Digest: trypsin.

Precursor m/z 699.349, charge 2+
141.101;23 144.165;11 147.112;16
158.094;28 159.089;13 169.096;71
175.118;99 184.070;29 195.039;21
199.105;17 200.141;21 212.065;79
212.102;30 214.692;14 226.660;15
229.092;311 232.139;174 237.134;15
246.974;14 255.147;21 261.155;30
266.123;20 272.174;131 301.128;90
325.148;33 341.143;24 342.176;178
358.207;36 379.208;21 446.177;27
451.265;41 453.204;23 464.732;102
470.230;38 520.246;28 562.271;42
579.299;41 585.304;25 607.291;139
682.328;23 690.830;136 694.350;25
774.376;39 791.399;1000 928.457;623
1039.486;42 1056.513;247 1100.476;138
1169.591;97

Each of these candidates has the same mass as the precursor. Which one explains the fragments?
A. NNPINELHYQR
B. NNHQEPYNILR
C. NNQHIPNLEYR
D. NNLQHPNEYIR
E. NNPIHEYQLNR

D, peptide NNLQHPNEYIR.

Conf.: secure
Fragment ions: y_1-NH3 = 158.094; y_1 = 175.118; b_2-NH3 = 212.065; internal PN = 212.102; b_2 = 229.092; internal QH = 266.123; b_3-NH3 = 325.148; internal PNE = 341.143; b_3 = 342.176; internal LQH = 379.208; y_3 = 451.265; b_4-NH3 = 453.204; y_7^2+ = 464.732; b_4 = 470.230; y_8-NH3^2+ = 520.246; a_5 = 579.299; y_9^2+ = 585.304; b_5 = 607.291; precursor-NH3^2+ = 690.830; y_5 = 694.350; y_6-NH3 = 774.376; y_6 = 791.399; y_7 = 928.457; y_8-NH3 = 1039.486; y_8 = 1056.513; y_9 = 1169.591